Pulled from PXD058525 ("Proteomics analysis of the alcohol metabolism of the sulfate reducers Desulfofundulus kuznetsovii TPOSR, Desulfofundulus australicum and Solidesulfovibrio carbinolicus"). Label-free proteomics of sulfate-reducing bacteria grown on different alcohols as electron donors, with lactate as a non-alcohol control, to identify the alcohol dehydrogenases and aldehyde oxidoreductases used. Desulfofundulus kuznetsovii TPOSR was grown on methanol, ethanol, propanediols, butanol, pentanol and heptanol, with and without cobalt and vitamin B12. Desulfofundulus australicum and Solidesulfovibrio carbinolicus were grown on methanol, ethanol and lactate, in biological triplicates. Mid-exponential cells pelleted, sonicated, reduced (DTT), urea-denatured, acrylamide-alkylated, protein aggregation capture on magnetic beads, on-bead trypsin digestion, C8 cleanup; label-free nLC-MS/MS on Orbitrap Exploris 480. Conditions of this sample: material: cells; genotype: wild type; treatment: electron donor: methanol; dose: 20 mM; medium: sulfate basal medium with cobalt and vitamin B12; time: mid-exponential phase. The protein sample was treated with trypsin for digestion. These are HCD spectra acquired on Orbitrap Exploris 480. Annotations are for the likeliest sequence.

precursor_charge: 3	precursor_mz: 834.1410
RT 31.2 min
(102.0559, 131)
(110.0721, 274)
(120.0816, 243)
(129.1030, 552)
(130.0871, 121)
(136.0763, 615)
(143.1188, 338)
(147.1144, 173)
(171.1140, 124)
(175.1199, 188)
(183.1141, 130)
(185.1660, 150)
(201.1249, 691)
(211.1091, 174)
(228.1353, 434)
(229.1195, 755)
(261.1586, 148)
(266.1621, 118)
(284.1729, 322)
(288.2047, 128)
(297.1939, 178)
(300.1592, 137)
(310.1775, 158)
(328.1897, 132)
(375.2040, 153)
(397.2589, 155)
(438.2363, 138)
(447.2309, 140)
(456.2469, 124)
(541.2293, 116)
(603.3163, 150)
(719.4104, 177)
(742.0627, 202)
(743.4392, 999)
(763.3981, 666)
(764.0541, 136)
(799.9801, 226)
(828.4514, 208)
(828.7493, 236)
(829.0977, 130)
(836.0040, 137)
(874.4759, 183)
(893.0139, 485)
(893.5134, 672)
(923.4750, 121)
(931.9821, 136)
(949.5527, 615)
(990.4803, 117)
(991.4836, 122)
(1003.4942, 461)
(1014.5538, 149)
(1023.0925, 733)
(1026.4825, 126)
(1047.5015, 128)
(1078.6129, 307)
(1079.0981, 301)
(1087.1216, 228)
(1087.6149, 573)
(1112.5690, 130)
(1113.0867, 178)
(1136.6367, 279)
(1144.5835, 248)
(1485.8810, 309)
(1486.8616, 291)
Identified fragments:
* 102.0559 = a1
* 110.0721 = immonium H
* 120.0816 = immonium F
* 129.1030 = y1-H2O
* 130.0871 = y1-NH3
* 147.1144 = y1
* 201.1249 = a2
* 211.1091 = b2-H2O
* 228.1353 = int VQ
* 229.1195 = b2
* 266.1621 = y2-H2O
* 284.1729 = y2
* 300.1592 = int IDA
* 310.1775 = b3-H2O
* 328.1897 = b3
* 375.2040 = int VQF
* 397.2589 = y3
* 438.2363 = b4-H2O
* 447.2309 = int FIDA
* 456.2469 = b4
* 603.3163 = b5
* 743.4392 = y13 2+
* 799.9801 = y14 2+
* 893.0139 = y16 2+
* 893.5134 = y16 2+ 13C
* 949.5527 = y17 2+
* 1023.0925 = y18 2+
* 1078.6129 = y19-NH3 2+
* 1087.1216 = y19 2+
* 1087.6149 = y19 2+ 13C
* 1136.6367 = y20 2+
* 1485.8810 = y13
Assignment: EVVQFIDALPQKEGHLVTVLHK - 90%
PTMs: none; Theoretical neutral mass: 2499.3849 Da; Cleavages seen: 10 of 21; From protein: NAD(P)H-dependent oxidoreductase subunit E (C3Y92_00825, A0A4P6HX88); Observed mass: 2499.401 Da; Order taken from the database: E1-V2, D7-A8, P10-V19